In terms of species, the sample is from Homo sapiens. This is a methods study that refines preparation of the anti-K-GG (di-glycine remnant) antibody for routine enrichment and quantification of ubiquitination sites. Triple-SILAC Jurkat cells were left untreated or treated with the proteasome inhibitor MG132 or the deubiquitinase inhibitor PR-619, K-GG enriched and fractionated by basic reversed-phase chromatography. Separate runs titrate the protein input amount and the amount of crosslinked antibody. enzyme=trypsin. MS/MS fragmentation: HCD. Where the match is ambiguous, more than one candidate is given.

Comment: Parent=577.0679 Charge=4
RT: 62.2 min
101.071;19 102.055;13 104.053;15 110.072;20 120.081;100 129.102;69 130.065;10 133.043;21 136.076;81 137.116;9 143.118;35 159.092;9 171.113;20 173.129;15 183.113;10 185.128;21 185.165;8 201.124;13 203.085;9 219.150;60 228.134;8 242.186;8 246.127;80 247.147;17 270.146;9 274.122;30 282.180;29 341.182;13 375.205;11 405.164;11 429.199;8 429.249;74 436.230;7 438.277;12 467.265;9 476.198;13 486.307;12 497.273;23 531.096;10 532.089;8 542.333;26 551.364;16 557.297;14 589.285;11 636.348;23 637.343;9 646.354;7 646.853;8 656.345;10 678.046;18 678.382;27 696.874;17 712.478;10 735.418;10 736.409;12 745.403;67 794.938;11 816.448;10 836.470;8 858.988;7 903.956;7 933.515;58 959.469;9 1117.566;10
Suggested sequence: C(cam)LMALKVPTTEKPTVTVNFR 0.99
Mods: carbamidomethylation on C1 | Calculated monoisotopic mass: 2304.2334 Da | Share of listed intensity explained: 53% | Cleavages seen: 13 of 19 | Precursor neutral mass: 2304.242 Da
Explained peaks:
101.071;19(unassigned) 102.055;13(immonium E) 104.053;15(immonium M) 110.072;20(unassigned) 120.081;100(immonium F) 129.102;69(unassigned) 130.065;10(unassigned) 133.043;21(a1+) 136.076;81(unassigned) 137.116;9(unassigned) 143.118;35(unassigned) 159.092;9(unassigned) 171.113;20(unassigned) 173.129;15(internal TV-CO) 183.113;10(internal TV-H2O) 185.128;21(internal AL) 185.165;8(unassigned) 201.124;13(internal TV) 203.085;9(internal MA) 219.150;60(unassigned) 228.134;8(unassigned) 242.186;8(internal LK) 246.127;80(a2+) 247.147;17(unassigned) 270.146;9(unassigned) 274.122;30(b2+) 282.180;29(unassigned) 341.182;13(unassigned) 375.205;11(unassigned) 405.164;11(b3+) 429.199;8(internal PTTE) 429.249;74(unassigned) 436.230;7(y3+) 438.277;12(unassigned) 467.265;9(y8++) 476.198;13(b4+) 486.307;12(unassigned) 497.273;23(y13+++) 531.096;10(unassigned) 532.089;8(unassigned) 542.333;26(unassigned) 551.364;16(unassigned) 557.297;14(internal PTTEK) 589.285;11(b5+) 636.348;23(y5+) 637.343;9(y11-H2O++) 646.354;7(y11++) 646.853;8(y11++ M+1) 656.345;10(unassigned) 678.046;18(y18+++) 678.382;27(y18+++ M+1) 696.874;17(y12++) 712.478;10(unassigned) 735.418;10(y6+) 736.409;12(y13-H2O++) 745.403;67(y13++) 794.938;11(y14++) 816.448;10(b7+) 836.470;8(y7+) 858.988;7(y15++) 903.956;7(unassigned) 933.515;58(y8+) 959.469;9(unassigned) 1117.566;10(unassigned)